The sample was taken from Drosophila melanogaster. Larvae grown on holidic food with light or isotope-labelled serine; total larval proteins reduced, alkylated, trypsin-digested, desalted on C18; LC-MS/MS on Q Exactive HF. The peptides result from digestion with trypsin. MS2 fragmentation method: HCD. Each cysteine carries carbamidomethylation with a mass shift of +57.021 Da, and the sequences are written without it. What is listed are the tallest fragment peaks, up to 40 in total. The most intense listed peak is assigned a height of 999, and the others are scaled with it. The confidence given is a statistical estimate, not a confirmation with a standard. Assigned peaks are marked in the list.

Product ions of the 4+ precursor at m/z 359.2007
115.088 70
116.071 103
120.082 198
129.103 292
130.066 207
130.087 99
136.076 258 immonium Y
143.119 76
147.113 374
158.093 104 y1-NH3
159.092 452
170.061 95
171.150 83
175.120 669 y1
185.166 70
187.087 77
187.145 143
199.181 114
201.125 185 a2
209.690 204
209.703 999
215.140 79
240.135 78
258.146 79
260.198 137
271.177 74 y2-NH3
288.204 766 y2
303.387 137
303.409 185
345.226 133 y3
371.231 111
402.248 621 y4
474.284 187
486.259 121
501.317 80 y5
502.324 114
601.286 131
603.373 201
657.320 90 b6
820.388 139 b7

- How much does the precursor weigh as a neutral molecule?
  Multiplying (m/z − 1.00728) by 4 gives a neutral mass of 1432.774 Da.

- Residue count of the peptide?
  Its length is 13 residues.

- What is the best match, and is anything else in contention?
  DLDKANYIVGGLR
Estimated confidence: high
Close rivals: none

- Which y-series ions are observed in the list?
  y1, y2, y3, y4 and y5.

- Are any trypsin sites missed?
  The number of missed sites is 1: after K4.

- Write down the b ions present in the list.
  b6 and b7.

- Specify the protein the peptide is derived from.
  aldehyde dehydrogenase (NAD(+)) (Q4QPQ0), residues 498 to 510 (not unique: other genes encoding it, 1).